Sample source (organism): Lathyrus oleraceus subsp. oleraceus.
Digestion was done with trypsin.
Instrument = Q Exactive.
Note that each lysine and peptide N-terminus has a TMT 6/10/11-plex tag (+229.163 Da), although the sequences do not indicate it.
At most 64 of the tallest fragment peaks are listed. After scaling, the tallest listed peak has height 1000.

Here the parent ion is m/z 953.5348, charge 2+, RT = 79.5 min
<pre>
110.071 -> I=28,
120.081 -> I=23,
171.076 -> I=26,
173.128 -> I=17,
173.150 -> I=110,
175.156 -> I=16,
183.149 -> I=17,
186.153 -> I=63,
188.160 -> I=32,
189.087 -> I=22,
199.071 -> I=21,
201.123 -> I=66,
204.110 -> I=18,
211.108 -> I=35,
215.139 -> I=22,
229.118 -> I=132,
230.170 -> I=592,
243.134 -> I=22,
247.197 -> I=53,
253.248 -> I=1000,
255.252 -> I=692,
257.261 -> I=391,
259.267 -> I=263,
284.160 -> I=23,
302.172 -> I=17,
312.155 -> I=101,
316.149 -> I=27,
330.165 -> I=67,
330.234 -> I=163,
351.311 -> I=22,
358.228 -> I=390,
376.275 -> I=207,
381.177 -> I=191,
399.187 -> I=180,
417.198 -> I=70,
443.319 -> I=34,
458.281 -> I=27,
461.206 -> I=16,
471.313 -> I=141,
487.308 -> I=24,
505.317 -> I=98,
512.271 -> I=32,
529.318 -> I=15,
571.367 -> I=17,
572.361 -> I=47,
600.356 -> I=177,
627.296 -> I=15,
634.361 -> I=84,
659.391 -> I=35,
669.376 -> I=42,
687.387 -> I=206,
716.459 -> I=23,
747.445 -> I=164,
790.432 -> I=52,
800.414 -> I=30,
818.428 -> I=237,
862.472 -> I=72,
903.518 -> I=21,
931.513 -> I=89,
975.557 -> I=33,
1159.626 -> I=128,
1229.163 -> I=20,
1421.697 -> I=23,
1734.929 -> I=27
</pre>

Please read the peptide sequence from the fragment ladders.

The neutral mass calculated from the precursor m/z 953.5348 and charge 2+ is 1905.055 Da.

Reading the y ions from the C-terminus, with water plus a proton (19.018) as the start:
y1 376.275: +357.257 = K(+229.16)
y2 505.317: +129.042 = E
y3 634.361: +129.044 = E
y4 747.445: +113.084 = L/I
y5 862.472: +115.027 = D
y6 975.557: +113.085 = L/I
MH+ minus the last y ion: 930.51 = residues not identified by this step

b ions in order from the N-terminus, measured from a proton (1.007):
b1 358.228: +357.221 = Q with the terminal +229.16
b2 471.313: +113.085 = L/I
b3 600.356: +129.043 = E
b4 687.387: +87.031 = S
b5 818.428: +131.041 = M
b6 931.513: +113.085 = L/I
b8 1159.626: +228.113 = a gap, perhaps D + L/I, or E + V, or M + P

Peptide match QLESMILDLEEK; calc. mass 1905.053 Da. The mass differences alone cannot distinguish L from I.

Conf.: 99%
Peak assignments:
230.170  tag ion
312.155  LES-H2O internal
330.165  LES internal
330.234  a1
358.228  b1
376.275  y1
443.319  a2
461.206  LESM internal
471.313  b2
487.308  y2-H2O
505.317  y2
572.361  a3
600.356  b3
634.361  y3
659.391  a4
669.376  b4-H2O
687.387  b4
747.445  y4
790.432  a5
800.414  b5-H2O
818.428  b5
862.472  y5
903.518  a6
931.513  b6
975.557  y6
1159.626  b8